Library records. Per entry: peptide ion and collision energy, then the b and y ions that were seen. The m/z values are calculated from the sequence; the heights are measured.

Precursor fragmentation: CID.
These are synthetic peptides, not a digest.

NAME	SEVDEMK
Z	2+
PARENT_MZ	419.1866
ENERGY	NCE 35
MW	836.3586
    147.113(4) <y1+>
    217.082(44) <b2+>
    278.153(7) <y2+>
    311.149(1) <y5++>
    316.150(7) <b3+>
    375.671(2) <y6++>
    407.196(8) <y3+>
    431.177(1) <b4+>
    522.223(19) <y4+>
    560.220(4) <b5+>
    621.291(100) <y5+>
    691.260(4) <b6+>
    750.334(1) <y6+>
//

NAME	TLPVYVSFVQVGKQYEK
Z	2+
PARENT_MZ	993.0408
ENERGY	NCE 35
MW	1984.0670
    439.219(3) <y3+>
    567.277(3) <y4+>
    656.848(3) <y11++>
    673.392(1) <b6+>
    695.372(3) <y5+>
    706.383(1) <y12++>
    752.394(11) <y6+>
    787.914(9) <y13++>
    851.462(6) <y7+>
    885.975(100) <y15++>
    919.988(1) <b16++>
    979.521(5) <y8+>
    1078.589(9) <y9+>
    1225.658(6) <y10+>
    1233.688(2) <b11+>
    1312.690(18) <y11+>
    1411.758(8) <y12+>
    1546.863(2) <b14+>
    1574.821(4) <y13+>
    1709.926(1) <b15+>
    1770.943(2) <y15+>
//

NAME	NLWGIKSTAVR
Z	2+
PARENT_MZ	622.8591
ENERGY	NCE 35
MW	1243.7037
    228.134(4) <b2+>
    267.156(2) <y5++>
    345.224(2) <y3+>
    356.711(2) <b6++>
    414.214(16) <b3+>
    416.256(3) <y8++>
    446.272(5) <y4+>
    471.235(15) <b4+>
    486.269(1) <b9++>
    509.296(100) <y9++>
    533.304(27) <y5+>
    565.838(15) <y10++>
    584.319(9) <b5+>
    661.399(31) <y6+>
    774.483(9) <y7+>
    799.446(2) <b7+>
    831.505(59) <y8+>
    971.531(2) <b9+>
    1017.584(25) <y9+>
    1070.599(3) <b10+>
//

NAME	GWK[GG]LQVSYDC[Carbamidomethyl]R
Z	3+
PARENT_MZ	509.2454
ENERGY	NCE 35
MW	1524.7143
    175.119(2) <y1+>
    225.592(2) <y3++>
    243.627(10) <b3++>
    244.108(25) <b2+>
    300.169(2) <b4++>
    307.124(13) <y4++>
    335.150(22) <y2+>
    350.640(40) <y5++>
    364.198(35) <b5++>
    400.174(63) <y6++>
    413.732(76) <b6++>
    450.177(57) <y3+>
    457.248(45) <b7++>
    464.203(21) <y7++>
    486.246(24) <b3+>
    520.745(23) <y8++>
    538.780(13) <b8++>
    596.293(8) <b9++>
    599.330(14) <b4+>
    613.240(81) <y4+>
    641.814(75) <y9++>
    676.309(2) <b10++>
    700.272(100) <y5+>
    727.389(33) <b5+>
    799.340(37) <y6+>
    826.457(19) <b6+>
    913.489(4) <b7+>
//

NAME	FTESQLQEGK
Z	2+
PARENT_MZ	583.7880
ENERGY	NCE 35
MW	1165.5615
    204.134(5) <y2+>
    249.123(12) <b2+>
    333.177(9) <y3+>
    378.166(3) <b3+>
    395.209(3) <y7++>
    459.730(3) <y8++>
    461.235(12) <y4+>
    465.198(4) <b4+>
    574.320(100) <y5+>
    593.257(3) <b5+>
    702.378(7) <y6+>
    706.341(8) <b6+>
    789.410(29) <y7+>
    834.399(7) <b7+>
    918.453(37) <y8+>
    963.442(6) <b8+>
    1019.500(4) <y9+>
    1020.463(2) <b9+>
//

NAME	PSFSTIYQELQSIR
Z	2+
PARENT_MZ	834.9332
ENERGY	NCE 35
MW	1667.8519
    288.203(3) <y2+>
    332.160(3) <b3+>
    375.235(17) <y3+>
    419.193(5) <b4+>
    503.294(22) <y4+>
    518.775(2) <y8++>
    520.240(6) <b5+>
    575.317(3) <y9++>
    616.378(21) <y5+>
    625.841(2) <y10++>
    633.324(15) <b6+>
    669.357(6) <y11++>
    742.891(8) <y12++>
    745.420(23) <y6+>
    786.407(11) <y13++>
    796.388(12) <b7+>
    873.479(39) <y7+>
    924.446(10) <b8+>
    1036.542(100) <y8+>
    1053.489(10) <b9+>
    1149.626(27) <y9+>
    1166.573(17) <b10+>
    1250.674(15) <y10+>
    1294.631(21) <b11+>
    1337.706(13) <y11+>
    1381.663(4) <b12+>
    1484.774(5) <y12+>
    1494.747(6) <b13+>
//

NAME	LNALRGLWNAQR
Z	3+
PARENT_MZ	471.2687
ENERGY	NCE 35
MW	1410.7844
    228.134(13) <b2+>
    244.632(2) <y4++>
    299.171(4) <b3+>
    303.178(3) <y2+>
    337.672(7) <y5++>
    369.735(2) <b7++>
    374.215(9) <y3+>
    394.214(2) <y6++>
    462.774(8) <b8++>
    488.258(17) <y4+>
    500.775(14) <y8++>
    519.796(3) <b9++>
    555.314(2) <b10++>
    557.317(22) <y9++>
    592.836(100) <y10++>
    619.344(1) <b11++>
    625.378(2) <b6+>
    649.857(37) <y11++>
    674.337(9) <y5+>
    738.462(4) <b7+>
//

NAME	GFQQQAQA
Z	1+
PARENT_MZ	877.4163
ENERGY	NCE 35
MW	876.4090
    333.156(3) <b3+>
    417.209(5) <y4+>
    461.214(6) <b4+>
    545.268(8) <y5+>
    589.273(30) <b5+>
    660.310(74) <b6+>
    673.326(9) <y6+>
    788.369(100) <b7+>
//

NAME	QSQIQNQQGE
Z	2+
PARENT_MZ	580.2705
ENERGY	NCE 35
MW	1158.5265
    205.082(23) <y2+>
    216.098(4) <b2+>
    333.140(52) <y3+>
    344.156(18) <b3+>
    457.241(88) <b4+>
    461.199(52) <y4+>
    575.242(8) <y5+>
    585.299(8) <b5+>
    699.342(46) <b6+>
    703.301(100) <y6+>
    816.385(19) <y7+>
    827.401(54) <b7+>
    955.459(74) <b8+>
    1012.481(13) <b9+>
//

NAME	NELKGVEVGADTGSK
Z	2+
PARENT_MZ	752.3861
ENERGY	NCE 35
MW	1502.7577
    244.093(7) <b2+>
    291.166(1) <y3+>
    357.177(20) <b3+>
    392.214(22) <y4+>
    485.272(2) <b4+>
    507.241(4) <y5+>
    542.293(3) <b5+>
    574.301(15) <y12++>
    578.278(3) <y6+>
    630.843(45) <y13++>
    635.299(23) <y7+>
    641.362(11) <b6+>
    695.365(3) <y14++>
    734.368(30) <y8+>
    770.404(6) <b7+>
    863.411(33) <y9+>
    869.473(11) <b8+>
    926.494(1) <b9+>
    962.479(11) <y10+>
    997.531(2) <b10+>
    1019.500(100) <y11+>
    1112.558(21) <b11+>
    1147.595(25) <y12+>
    1213.606(1) <b12+>
    1260.679(4) <y13+>
    1270.627(1) <b13+>
    1357.659(2) <b14+>
//

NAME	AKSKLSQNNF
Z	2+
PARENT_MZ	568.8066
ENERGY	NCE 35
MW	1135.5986
    200.139(24) <b2+>
    280.129(7) <y2+>
    394.172(15) <y3+>
    415.266(12) <b4+>
    429.246(5) <b8++>
    469.241(15) <y8++>
    486.267(61) <b9++>
    522.231(12) <y4+>
    528.350(46) <b5+>
    533.288(22) <y9++>
    609.263(24) <y5+>
    615.382(15) <b6+>
    722.347(15) <y6+>
    743.441(29) <b7+>
    850.442(12) <y7+>
    857.484(22) <b8+>
    937.474(100) <y8+>
    971.527(5) <b9+>
//

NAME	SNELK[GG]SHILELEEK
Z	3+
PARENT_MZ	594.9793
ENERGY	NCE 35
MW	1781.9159
    202.082(17) <b2+>
    276.155(14) <y2+>
    331.125(16) <b3+>
    380.708(3) <y6++>
    387.193(1) <b6++>
    405.198(2) <y3+>
    437.250(2) <y7++>
    444.209(7) <b4+>
    455.723(7) <b7++>
    505.779(9) <y8++>
    512.265(10) <b8++>
    518.282(9) <y4+>
    549.295(61) <y9++>
    568.807(10) <b9++>
    633.328(5) <b10++>
    647.325(11) <y5+>
    670.364(100) <y10++>
    686.347(7) <b5+>
    689.870(4) <b11++>
    726.906(84) <y11++>
    754.391(26) <b12++>
    760.409(31) <y6+>
    773.379(2) <b6+>
    791.428(88) <y12++>
    818.912(7) <b13++>
    848.449(5) <y13++>
    873.493(11) <y7+>
    910.438(2) <b7+>
    1010.552(3) <y8+>
    1097.584(3) <y9+>
//

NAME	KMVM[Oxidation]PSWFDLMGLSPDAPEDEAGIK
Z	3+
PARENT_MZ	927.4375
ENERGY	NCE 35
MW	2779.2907
    317.218(1) <y3+>
    388.255(1) <y4+>
    506.247(7) <b4+>
    517.298(2) <y5+>
    571.272(25) <y11++>
    614.788(14) <y12++>
    626.299(2) <b10++>
    632.325(2) <y6+>
    671.330(2) <y13++>
    690.331(2) <b6+>
    691.819(5) <b11++>
    699.841(3) <y14++>
    720.330(6) <b12++>
    761.368(2) <y7+>
    765.361(3) <y15++>
    776.872(25) <b13++>
    820.388(72) <b14++>
    821.903(24) <y16++>
    858.420(28) <y8+>
    868.914(3) <b15++>
    876.411(3) <b7+>
    879.417(2) <y17++>
    952.951(3) <y18++>
    961.946(12) <b17++>
    1044.484(5) <y10+>
    1045.991(2) <y19++>
    1132.507(2) <b20++>
    1138.033(4) <y21++>
    1141.537(100) <y11+>
    1197.029(3) <b21++>
    1211.551(1) <y22++>
    1228.569(30) <y12+>
    1232.547(3) <b22++>
    1251.590(3) <b10+>
    1261.058(2) <b23++>
    1317.600(12) <b24++>
    1341.653(2) <y13+>
    1382.630(4) <b11+>
    1398.675(4) <y14+>
    1439.652(3) <b12+>
    1552.736(4) <b13+>
    1639.768(7) <b14+>
//

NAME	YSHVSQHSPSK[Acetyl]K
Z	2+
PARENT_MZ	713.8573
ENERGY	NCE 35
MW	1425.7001
    317.218(7) <y2+>
    351.664(18) <b6++>
    388.162(31) <b3+>
    404.250(6) <y3+>
    487.230(36) <b4+>
    501.303(58) <y4+>
    512.236(2) <b9++>
    520.280(7) <y9++>
    574.262(13) <b5+>
    588.335(100) <y5+>
    588.810(49) <y10++>
    632.326(48) <y11++>
    640.805(29) <b11++>
    702.321(11) <b6+>
    725.394(25) <y6+>
    839.379(28) <b7+>
    853.453(7) <y7+>
    926.411(35) <b8+>
    940.485(98) <y8+>
    1023.464(1) <b9+>
    1039.553(34) <y9+>
    1110.496(5) <b10+>
    1263.644(1) <y11+>
    1280.602(11) <b11+>
//